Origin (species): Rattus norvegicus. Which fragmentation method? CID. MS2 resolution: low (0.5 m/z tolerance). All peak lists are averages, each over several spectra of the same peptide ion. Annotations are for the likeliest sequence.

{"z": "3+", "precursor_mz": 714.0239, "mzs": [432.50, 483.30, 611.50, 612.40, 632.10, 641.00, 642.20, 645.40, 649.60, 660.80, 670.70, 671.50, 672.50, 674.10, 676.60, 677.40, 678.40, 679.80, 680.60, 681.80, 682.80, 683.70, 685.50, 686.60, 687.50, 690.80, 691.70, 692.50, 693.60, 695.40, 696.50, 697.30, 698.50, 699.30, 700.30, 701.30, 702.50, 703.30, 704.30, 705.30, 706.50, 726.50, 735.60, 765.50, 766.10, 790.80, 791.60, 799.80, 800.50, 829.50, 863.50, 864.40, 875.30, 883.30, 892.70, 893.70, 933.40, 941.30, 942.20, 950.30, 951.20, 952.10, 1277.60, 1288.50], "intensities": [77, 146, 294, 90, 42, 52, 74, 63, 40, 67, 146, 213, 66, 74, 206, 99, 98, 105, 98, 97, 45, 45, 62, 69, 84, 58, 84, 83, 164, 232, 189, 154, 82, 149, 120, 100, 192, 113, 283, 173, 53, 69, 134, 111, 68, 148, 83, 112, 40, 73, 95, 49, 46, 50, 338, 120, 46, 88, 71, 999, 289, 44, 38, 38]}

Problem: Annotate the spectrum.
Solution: 483.30 = y4 | 611.50 = y5 +K | 726.50 = y6 +D | 863.50 = y7 +H | 432.50 = y7 2+ | 735.60 = y13 2+ | 799.80 = y14 2+ +Q | 892.70 = y15 2+ +W | 950.30 = y16 2+ +D | 676.60 = y17 3+ +K | 671.50 = b5 | 800.50 = b6 +E | 1277.60 = b11 | 765.50 = b13 2+ +HD | 612.40 = y5 13C | 672.50 = b5 13C | 864.40 = y7 13C

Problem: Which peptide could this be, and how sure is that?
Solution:
1. LKDWQEGGYTVHDKPNPR 0.99